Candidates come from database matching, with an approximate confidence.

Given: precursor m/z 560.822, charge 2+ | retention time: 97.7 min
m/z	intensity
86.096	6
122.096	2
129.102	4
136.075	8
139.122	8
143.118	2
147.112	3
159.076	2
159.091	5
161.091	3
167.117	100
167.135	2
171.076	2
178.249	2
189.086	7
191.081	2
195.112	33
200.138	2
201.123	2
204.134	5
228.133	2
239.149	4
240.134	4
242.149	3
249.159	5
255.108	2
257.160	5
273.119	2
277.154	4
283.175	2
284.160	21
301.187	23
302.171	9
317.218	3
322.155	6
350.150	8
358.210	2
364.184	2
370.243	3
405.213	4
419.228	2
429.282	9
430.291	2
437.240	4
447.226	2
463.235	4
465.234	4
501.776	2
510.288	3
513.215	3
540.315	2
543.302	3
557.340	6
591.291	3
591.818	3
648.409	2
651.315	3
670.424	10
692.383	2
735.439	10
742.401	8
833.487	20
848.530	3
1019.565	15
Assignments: 735.439 y7; 86.096 Imm-L/I; 204.134 y2; 129.102 y1-H2O; 317.218 y3; 147.112 y1; 848.530 y8; 273.119 b3; 159.076 b2; 255.108 b3-H2O; 648.409 y6
Best match: GTNLSAFILGK [probable, 90%]
Mods: none | Formula: C51H85N13O15 | Share of listed intensity explained: 10% | Bond coverage: 7 of 10 | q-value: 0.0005 | Neutral mass: 1119.629 Da

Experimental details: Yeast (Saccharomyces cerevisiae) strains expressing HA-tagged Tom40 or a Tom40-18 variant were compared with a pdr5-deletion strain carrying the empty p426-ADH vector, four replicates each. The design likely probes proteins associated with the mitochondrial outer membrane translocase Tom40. Conditions of this sample: organism: Saccharomyces cerevisiae. Digest: trypsin. Fragment ions were generated by HCD.